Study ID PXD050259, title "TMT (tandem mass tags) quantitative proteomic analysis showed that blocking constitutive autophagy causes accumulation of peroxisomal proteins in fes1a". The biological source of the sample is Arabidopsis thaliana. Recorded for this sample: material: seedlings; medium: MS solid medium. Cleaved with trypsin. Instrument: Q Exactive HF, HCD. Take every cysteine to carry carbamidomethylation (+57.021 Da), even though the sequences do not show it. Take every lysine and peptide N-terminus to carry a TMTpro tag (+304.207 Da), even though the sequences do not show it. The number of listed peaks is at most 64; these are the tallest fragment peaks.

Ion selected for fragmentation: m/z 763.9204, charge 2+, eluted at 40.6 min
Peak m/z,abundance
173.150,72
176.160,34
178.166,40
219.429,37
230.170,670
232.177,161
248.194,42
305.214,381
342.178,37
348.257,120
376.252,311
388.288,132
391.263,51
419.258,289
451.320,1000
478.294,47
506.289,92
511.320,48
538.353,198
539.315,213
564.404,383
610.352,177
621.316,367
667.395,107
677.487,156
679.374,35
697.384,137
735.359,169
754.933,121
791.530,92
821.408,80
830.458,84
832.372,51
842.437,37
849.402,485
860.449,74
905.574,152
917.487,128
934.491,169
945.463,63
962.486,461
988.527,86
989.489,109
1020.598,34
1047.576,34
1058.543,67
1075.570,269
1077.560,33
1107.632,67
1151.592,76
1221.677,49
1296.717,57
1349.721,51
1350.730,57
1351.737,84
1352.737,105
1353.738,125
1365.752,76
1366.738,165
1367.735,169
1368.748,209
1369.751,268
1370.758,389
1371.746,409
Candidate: AYASYESK
Est. probability: 0.99
Theoretical neutral mass: 1525.8274 Da; Explained intensity: 32%; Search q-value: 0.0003; Order not shown by the fragments: none
Ions assigned: y1 at 451.32; whole tag at 305.21; b1 at 376.25; b2 at 539.32; y2 at 538.35; b3 at 610.35; b4 at 697.38; y5 at 917.49; a1 at 348.26; b6 at 989.49; y3 at 667.40; y6 at 988.53; y4 at 830.46; y7 at 1151.59; b5 at 860.45; a2 at 511.32; b5-H2O at 842.44; b4-H2O at 679.37
Further peaks fit a co-eluting peptide: NSDNNLIK/2 at m/z 763.45, with b2 at 506.29; y2 at 564.40; b3 at 621.32; y3 at 677.49; b4 at 735.36; y4 at 791.53; b5 at 849.40; y5 at 905.57; b6 at 962.49; y6 at 1020.60; b7 at 1075.57; y7 at 1107.63